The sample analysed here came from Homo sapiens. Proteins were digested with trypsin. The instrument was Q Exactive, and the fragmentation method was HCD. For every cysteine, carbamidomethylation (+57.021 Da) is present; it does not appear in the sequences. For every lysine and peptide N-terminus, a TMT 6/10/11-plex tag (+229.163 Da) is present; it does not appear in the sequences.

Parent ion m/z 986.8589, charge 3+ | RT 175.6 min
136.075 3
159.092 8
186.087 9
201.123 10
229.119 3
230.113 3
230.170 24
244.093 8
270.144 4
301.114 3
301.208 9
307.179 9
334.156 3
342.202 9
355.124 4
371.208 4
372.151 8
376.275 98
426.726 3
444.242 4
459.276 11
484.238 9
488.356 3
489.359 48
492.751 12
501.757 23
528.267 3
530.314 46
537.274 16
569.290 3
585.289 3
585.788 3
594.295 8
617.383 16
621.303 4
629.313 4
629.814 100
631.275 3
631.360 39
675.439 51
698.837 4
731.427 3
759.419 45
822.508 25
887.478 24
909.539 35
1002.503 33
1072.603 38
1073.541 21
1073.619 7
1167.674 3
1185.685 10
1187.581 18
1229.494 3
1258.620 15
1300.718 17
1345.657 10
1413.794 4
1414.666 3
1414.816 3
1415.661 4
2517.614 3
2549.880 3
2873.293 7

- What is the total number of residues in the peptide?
  Peptide length = 23 residues.

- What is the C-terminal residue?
  K, lysine.

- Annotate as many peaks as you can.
  136.075: imm. Y; 159.092: imm. W; 186.087: int. AN; 201.123: int. SL; 229.119: int. LD; 230.113: int. TQ; 230.170: cleaved tag; 244.093: int. QD; 301.114: int. DAN; 301.208: b1; 334.156: int. FW; 342.202: int. LLD; 372.151: int. QQD; 376.275: y1; 459.276: b3; 489.359: y2; 530.314: b4; 631.360: b5; 675.439: y3; 731.427: a6; 759.419: b6; 822.508: y4; 887.478: b7; 909.539: y5; 1002.503: b8; 1072.603: y6; 1073.541: b9; 1167.674: y7-H2O; 1185.685: y7; 1187.581: b10; 1258.620: b11; 1300.718: y8; 1345.657: b12; 1413.794: y9; 1414.666: b13-H2O; 1415.661: b13-NH3

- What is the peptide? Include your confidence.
  ATGATQQDANASSLLDIYSFWLK [0.99]

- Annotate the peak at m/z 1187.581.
  The ion b10 accounts for m/z 1187.581: the first 10 residues (ATGATQQDAN), charge 1+.

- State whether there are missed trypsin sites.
  None present.

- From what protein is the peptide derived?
  Nucleolar and coiled-body phosphoprotein 1 (NOLC1, Q14978), residues 37 to 59.

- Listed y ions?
  y1, y2, y3, y4, y5, y6, y7, y8 and y9.